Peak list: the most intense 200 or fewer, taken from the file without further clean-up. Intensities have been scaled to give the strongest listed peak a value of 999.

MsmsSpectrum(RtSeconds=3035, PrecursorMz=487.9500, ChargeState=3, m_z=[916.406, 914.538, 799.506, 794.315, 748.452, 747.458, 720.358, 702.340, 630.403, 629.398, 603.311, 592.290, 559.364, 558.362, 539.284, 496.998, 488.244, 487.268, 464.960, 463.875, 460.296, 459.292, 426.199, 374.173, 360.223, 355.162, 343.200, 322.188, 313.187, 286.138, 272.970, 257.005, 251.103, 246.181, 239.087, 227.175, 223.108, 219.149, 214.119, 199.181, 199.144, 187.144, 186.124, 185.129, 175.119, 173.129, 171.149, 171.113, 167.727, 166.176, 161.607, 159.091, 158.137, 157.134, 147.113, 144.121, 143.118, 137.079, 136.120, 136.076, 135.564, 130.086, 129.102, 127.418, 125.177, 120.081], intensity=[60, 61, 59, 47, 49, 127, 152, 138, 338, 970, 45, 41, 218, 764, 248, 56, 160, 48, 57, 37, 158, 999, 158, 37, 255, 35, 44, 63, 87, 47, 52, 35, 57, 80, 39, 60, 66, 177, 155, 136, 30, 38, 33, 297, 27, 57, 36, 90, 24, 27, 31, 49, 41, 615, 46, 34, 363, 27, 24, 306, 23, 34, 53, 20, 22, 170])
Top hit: ALYSLDGLAVVNVK
Confidence: 0.99
Next best: none
Share of listed intensity explained: 74%
Neutral mass: 1460.828 Da
Fragment ions:
  129.102 y1-H2O
  130.086 y1-NH3
  136.076 Y immonium
  137.079 Y immonium isotope
  143.118 int. GL-CO
  144.121 int. GL-CO isotope
  147.113 y1
  157.134 a2
  158.137 a2 isotope
  171.113 int. GL
  171.149 int. VV-CO
  185.129 b2
  186.124 int. VN-CO
  199.144 int. VV
  214.119 int. VN
  223.108 int. YS-CO
  246.181 y2
  251.103 int. YS
  286.138 int. LDG
  313.187 int. VVN
  343.200 y3-NH3
  360.223 y3
  459.292 y4
  460.296 y4 isotope
  558.362 y5
  559.364 y5 isotope
  629.398 y6
  630.403 y6 isotope
  702.340 b7-H2O
  720.358 b7
  799.506 y8
  914.538 y9

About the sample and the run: The sample was sourced from Homo sapiens. Acquired with HCD fragmentation.